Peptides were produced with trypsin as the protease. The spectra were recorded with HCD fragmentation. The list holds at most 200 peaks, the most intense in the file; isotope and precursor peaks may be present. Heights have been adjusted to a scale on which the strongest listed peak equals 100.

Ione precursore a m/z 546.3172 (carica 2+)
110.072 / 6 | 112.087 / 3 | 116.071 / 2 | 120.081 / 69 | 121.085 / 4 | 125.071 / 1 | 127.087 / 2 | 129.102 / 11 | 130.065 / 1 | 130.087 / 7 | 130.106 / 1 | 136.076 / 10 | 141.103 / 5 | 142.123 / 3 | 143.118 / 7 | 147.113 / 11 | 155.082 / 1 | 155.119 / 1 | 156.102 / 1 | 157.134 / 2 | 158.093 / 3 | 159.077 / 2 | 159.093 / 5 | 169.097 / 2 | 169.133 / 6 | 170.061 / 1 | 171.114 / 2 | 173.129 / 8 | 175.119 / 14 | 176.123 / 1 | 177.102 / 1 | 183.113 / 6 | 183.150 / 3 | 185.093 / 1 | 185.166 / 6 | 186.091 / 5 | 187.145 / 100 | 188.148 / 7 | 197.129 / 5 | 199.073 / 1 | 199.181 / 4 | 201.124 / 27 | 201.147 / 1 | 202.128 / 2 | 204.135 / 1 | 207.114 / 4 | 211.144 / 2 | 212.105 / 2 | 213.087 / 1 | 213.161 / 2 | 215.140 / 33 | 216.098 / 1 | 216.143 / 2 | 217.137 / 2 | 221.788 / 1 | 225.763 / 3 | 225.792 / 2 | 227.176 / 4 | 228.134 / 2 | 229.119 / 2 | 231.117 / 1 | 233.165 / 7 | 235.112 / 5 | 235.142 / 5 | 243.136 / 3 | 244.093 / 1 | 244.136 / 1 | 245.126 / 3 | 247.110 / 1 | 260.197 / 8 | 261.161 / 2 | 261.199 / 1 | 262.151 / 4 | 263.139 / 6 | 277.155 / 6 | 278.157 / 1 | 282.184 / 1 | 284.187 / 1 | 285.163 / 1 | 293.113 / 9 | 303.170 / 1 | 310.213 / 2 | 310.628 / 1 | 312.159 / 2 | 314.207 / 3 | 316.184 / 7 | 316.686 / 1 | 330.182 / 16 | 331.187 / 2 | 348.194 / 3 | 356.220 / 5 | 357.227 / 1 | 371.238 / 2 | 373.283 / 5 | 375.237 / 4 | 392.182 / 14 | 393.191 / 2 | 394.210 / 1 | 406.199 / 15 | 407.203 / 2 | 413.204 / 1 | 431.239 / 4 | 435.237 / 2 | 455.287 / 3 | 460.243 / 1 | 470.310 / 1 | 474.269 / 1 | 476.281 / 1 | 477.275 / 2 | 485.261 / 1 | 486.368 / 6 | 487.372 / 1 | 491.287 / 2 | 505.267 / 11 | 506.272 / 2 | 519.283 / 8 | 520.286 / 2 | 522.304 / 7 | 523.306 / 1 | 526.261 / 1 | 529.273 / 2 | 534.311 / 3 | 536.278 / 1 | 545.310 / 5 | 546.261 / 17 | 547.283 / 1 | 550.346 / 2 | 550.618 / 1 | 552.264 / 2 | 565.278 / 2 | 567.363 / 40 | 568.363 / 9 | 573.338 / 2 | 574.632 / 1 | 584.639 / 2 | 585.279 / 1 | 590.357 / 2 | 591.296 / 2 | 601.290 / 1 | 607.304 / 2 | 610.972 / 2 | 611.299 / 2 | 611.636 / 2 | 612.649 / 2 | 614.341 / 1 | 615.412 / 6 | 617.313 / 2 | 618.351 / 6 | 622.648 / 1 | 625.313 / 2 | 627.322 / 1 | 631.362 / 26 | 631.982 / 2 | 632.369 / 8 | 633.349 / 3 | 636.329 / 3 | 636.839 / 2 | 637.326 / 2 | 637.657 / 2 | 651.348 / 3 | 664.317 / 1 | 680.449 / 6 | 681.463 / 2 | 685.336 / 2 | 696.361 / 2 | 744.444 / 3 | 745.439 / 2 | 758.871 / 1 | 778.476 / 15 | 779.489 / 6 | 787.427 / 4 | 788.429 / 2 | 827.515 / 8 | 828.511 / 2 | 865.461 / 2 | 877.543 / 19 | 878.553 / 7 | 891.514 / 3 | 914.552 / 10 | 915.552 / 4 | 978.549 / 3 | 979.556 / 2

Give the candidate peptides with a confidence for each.
  ISFLPVLM(ox)R: 99%

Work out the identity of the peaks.
112.087: R-NH3 immonium; 120.081: F immonium; 121.085: F immonium iso1; 158.093: y1-NH3; 173.129: a2; 175.119: y1; 176.123: y1 iso1; 183.113: b2-H2O; 201.124: b2; 202.128: b2 iso1; 284.187: y5-CH4SO^2+; 310.213: int. LPV; 316.184: y5^2+; 316.686: y5^2+ iso1; 330.182: b3-H2O; 331.187: b3-H2O iso1; 348.194: b3; 371.238: y3-CH4SO; 435.237: y3; 470.310: y4-CH4SO; 534.311: y4; 567.363: y5-CH4SO; 568.363: y5-CH4SO iso1; 614.341: y5-NH3; 631.362: y5; 632.369: y5 iso1; 680.449: y6-CH4SO; 744.444: y6; 827.515: y7-CH4SO; 891.514: y7; 914.552: y8-CH4SO; 915.552: y8-CH4SO iso1; 978.549: y8; 979.556: y8 iso1

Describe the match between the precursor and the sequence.
Calculated m/z: 546.3177; error: -1.0 ppm.

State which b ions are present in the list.
b2 and b3.

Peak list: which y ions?
y1, y3, y4, y5, y6, y7 and y8.

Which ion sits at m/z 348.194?
mz=348.194; ion=b3; description=the first 3 residues (ISF), charge 1+